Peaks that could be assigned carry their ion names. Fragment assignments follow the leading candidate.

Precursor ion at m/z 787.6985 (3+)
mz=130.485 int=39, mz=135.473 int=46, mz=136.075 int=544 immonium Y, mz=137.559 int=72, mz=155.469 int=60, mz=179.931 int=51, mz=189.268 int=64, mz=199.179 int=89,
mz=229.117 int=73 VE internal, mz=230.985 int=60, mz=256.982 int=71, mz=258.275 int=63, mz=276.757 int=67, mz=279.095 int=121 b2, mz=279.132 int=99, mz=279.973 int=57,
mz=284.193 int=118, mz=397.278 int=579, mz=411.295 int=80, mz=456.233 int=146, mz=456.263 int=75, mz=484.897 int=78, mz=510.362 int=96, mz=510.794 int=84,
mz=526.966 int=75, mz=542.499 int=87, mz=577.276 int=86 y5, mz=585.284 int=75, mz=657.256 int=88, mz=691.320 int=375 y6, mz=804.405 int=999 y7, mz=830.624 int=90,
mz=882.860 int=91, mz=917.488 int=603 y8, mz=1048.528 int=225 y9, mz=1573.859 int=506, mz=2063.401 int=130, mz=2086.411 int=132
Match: YDVGVEEAGEYTMILNSDEVK (confidence 0.90)
Elemental formula: C102H157N23O39S | Monoisotopic mass: 2360.0730 Da | Share of listed intensity explained: 47% | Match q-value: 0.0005

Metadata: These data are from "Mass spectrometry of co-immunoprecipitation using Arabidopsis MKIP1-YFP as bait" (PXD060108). The sample is from Arabidopsis thaliana. Conditions of this sample: strain: Col-0; extract: anti-YFP co-immunoprecipitate. Enzyme: trypsin. MS/MS acquired on Q Exactive. Peaks come from MaxQuant's processed lists, in which most multiply charged fragments are given as 1+.